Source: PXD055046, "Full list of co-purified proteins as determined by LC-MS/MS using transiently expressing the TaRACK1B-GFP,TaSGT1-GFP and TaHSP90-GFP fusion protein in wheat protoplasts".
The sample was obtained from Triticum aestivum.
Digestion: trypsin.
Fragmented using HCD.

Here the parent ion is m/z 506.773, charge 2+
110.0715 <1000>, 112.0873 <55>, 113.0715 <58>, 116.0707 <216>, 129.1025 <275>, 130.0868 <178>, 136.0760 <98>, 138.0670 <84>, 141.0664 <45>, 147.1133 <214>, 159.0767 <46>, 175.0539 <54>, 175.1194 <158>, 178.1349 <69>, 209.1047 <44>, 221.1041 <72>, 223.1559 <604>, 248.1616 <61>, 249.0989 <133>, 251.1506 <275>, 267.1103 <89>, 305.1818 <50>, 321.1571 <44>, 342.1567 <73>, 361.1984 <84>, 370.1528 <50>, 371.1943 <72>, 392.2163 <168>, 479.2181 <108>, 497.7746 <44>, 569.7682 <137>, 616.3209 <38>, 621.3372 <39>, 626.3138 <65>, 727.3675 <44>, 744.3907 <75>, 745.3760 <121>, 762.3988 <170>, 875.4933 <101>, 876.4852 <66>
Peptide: HIQEISGTK, likely, 70%; or HIQELSGTK, long shot, 30%
These differ only by I and L, which have the same mass.
Neutral mass: 1011.531 Da
Assigned peaks, assuming the first:
mz,ion
147.1133,y1
248.1616,y2
305.1818,y3
392.2163,y4
762.3988,y7
875.4933,y8
251.1506,b2
621.3372,b5
129.1025,y1-H2O
130.0868,y1-NH3
744.3907,y7-H2O
745.3760,y7-NH3
361.1984,b3-H2O
223.1559,a2
497.7746,precursor-H2O++
141.0664,int. GT-H2O
159.0767,int. GT
371.1943,int. IQE
110.0715,H immonium